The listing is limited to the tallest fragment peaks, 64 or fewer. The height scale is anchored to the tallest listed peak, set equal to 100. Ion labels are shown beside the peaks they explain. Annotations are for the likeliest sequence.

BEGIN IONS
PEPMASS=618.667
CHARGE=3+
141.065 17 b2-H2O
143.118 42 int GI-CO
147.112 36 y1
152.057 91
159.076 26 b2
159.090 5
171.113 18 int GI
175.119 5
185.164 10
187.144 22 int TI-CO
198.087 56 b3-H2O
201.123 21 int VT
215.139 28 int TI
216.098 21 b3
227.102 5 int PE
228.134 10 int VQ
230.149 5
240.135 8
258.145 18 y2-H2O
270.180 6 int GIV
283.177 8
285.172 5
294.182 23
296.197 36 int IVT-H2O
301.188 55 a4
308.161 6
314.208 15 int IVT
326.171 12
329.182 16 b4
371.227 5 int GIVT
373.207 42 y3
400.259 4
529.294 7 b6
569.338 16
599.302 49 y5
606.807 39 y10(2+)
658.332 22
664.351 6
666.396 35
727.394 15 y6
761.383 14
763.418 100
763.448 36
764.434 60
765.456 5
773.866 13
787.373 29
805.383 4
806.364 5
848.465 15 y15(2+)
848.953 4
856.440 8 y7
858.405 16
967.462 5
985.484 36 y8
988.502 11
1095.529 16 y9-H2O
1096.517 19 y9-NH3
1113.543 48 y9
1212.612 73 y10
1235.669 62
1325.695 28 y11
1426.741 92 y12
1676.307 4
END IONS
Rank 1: ASGIVTIVQEEKPEPEK
Estimated confidence: almost certain, 99%
Elemental formula: C81H136N20O29 | Matched intensity: 60% | Cleavages seen: 13 of 16 | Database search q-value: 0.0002 | From protein: RNA helicase (ddx-46, Q965K2) | Location: 201-217 | Taxon: Caenorhabditis elegans

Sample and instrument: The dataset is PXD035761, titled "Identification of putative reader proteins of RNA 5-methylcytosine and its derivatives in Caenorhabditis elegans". Sample origin: Caenorhabditis elegans. Sample conditions: material: whole worm lysate, RNA bait pulldown; time: gravid adult; medium: NGM plates with E. coli HB101. Protease used: trypsin. Data were collected on Q Exactive. These are deconvoluted peaks, so an ion of higher charge, the precursor included, can appear at its 1+ m/z.